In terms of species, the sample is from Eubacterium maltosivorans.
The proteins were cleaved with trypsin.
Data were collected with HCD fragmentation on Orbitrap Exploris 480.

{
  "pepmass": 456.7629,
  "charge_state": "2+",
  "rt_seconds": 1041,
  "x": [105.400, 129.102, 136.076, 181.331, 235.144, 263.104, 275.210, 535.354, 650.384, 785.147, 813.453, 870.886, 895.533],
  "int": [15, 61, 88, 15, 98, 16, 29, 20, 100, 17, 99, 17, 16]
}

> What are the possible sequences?
VYDFLKK
Probability: 99%
Could also be: none close

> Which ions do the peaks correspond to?
650.384 (y5), 813.453 (y6), 235.144 (a2), 136.076 (Imm-Y), 129.102 (y1-H2O), 275.210 (y2), 535.354 (y4), 263.104 (DF internal)

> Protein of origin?
NimC/NimA family protein (CPZ25_004665, A0A2A5TGD0), residues 4 to 10.

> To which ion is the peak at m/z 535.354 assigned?
Assignment for m/z 535.354: y4, i.e. the last 4 residues (FLKK), charge 1+.

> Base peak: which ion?
m/z 650.384 corresponds to y5, i.e. the last 5 residues (DFLKK), charge 1+.

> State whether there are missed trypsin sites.
1 left uncut: after K6.